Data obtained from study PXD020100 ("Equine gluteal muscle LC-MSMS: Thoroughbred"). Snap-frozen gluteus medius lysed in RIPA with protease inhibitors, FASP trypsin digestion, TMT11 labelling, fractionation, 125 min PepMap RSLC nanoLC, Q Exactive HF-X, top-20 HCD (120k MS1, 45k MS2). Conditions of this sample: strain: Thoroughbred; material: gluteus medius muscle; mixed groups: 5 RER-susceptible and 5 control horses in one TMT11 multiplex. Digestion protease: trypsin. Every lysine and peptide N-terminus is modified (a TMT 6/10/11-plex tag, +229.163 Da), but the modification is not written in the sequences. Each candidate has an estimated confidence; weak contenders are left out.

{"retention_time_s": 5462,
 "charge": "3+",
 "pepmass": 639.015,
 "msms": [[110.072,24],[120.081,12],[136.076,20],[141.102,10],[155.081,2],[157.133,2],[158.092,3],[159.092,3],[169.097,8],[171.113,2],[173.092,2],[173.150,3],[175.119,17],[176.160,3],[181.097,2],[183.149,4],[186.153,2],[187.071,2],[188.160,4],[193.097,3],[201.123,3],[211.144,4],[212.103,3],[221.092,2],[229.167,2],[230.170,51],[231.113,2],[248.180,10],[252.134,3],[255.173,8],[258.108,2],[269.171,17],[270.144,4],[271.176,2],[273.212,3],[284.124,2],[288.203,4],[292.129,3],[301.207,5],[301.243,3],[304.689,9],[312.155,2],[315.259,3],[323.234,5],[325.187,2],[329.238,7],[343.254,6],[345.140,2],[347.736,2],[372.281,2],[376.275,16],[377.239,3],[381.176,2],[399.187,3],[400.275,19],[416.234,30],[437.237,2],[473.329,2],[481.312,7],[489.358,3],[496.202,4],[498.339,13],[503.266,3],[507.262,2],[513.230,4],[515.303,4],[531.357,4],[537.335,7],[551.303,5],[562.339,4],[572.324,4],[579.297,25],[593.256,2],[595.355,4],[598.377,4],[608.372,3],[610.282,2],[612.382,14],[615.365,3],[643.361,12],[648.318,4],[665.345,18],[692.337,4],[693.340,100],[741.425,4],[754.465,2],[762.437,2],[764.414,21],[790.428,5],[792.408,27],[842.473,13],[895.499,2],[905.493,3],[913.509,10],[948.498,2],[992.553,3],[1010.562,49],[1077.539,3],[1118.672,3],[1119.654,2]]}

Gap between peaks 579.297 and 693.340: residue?
Here the gap is 114.043, a match for asparagine (N) with its residue mass of 114.043.

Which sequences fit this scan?
1. ADYNVLPATENPLLR - 99%

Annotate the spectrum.
175.119 [y1], 288.203 [y2], 498.339 [y4], 612.382 [y5], 741.425 [y6], 842.473 [y7], 913.509 [y8], 1010.562 [y9], 301.207 [b1], 416.234 [b2], 579.297 [b3], 693.340 [b4], 792.408 [b5], 905.493 [b6], 158.092 [y1-NH3], 271.176 [y2-NH3], 481.312 [y4-NH3], 595.355 [y5-NH3], 895.499 [y8-H2O], 992.553 [y9-H2O], 273.212 [a1], 551.303 [a3], 665.345 [a4], 764.414 [a5], 141.102 [PA-CO internal], 155.081 [AT-H2O internal], 169.097 [PA internal], 173.092 [AT internal], 183.149 [LP-CO internal], 211.144 [LP internal], 212.103 [NP internal], 252.134 [PAT-H2O internal], 270.144 [PAT internal], 325.187 [NPL internal], 345.140 [TEN internal], 399.187 [PATE internal], 513.230 [PATEN internal], 610.282 [PATENP internal], 136.076 [Imm-Y], 230.170 [tag ion]

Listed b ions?
b1, b2, b3, b4, b5 and b6.